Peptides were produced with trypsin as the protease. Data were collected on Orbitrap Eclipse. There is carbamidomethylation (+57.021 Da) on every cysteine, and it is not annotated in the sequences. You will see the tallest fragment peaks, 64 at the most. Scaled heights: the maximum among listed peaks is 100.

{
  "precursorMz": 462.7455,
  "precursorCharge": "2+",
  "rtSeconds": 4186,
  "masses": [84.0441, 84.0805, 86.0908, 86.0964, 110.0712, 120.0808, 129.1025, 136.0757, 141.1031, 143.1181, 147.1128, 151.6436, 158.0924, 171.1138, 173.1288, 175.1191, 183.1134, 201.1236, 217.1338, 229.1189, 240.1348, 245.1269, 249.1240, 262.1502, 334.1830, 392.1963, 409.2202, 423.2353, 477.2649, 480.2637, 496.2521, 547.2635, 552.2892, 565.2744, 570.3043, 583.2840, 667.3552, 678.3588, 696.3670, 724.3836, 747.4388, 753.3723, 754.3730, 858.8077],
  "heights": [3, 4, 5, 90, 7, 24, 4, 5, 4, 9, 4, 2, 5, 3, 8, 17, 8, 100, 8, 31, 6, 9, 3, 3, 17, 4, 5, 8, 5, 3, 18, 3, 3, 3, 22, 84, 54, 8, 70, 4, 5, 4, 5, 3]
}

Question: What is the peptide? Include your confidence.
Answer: DLLSSFSR [99%]

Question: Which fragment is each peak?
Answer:
86.0964 imm L/I
120.0808 imm F
158.0924 y1-NH3
175.1191 y1
201.1236 a2
229.1189 b2
245.1269 y2-NH3
262.1502 y2
392.1963 y3-NH3
409.2202 y3
496.2521 y4
565.2744 y5-H2O
583.2840 y5
678.3588 y6-H2O
696.3670 y6

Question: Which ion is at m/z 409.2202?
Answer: m/z 409.2202 is assigned as y3, that is, the last 3 residues (FSR), charge 1+.

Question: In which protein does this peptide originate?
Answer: Uncharacterized protein (TGME49_269290, S8GIN8), residues 3093 to 3100.